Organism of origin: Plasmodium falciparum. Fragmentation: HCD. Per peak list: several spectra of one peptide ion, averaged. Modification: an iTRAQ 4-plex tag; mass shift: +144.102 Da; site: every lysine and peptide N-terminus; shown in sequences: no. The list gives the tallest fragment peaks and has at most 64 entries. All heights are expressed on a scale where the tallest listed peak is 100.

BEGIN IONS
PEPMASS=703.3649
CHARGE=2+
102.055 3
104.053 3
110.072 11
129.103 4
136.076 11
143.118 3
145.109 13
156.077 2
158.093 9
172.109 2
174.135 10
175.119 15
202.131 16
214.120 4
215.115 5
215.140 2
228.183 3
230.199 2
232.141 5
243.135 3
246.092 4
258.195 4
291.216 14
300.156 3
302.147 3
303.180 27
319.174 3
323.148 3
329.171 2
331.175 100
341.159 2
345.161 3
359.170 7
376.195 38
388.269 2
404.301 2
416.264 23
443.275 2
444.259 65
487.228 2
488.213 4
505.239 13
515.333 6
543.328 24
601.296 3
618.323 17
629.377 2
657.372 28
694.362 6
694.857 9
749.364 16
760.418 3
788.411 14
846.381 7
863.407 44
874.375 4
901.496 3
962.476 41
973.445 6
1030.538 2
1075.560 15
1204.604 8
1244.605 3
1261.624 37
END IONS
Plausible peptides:
  GEIVNMLEGSGR (0.99)
Mods: only the fixed ones | Bond coverage: 11 of 11
Ion assignments: 102.06 [imm E]; 104.05 [imm M]; 145.11 [whole tag]; 158.09 [y1-NH3]; 174.14 [a1]; 175.12 [y1]; 202.13 [b1]; 214.12 [VN internal]; 215.12 [y2-NH3]; 215.14 [EI-CO internal]; 232.14 [y2]; 243.14 [EI internal]; 246.09 [NM internal]; 300.16 [LEG internal]; 302.15 [y3-NH3]; 303.18 [a2]; 319.17 [y3]; 331.18 [b2]; 345.16 [VNM internal]; 359.17 [y4-NH3]; 376.20 [y4]; 416.26 [a3]; 444.26 [b3]; 487.23 [y5-H2O]; 488.21 [y5-NH3]; 505.24 [y5]; 515.33 [a4]; 543.33 [b4]; 601.30 [y6-NH3]; 618.32 [y6]; 629.38 [a5]; 657.37 [b5]; 694.36 [p-H2O++]; 694.86 [p-NH3++]; 749.36 [y7]; 760.42 [a6]; 788.41 [b6]; 846.38 [y8-NH3]; 863.41 [y8]; 901.50 [b7]; 962.48 [y9]; 1030.54 [b8]; 1075.56 [y10]; 1204.60 [y11]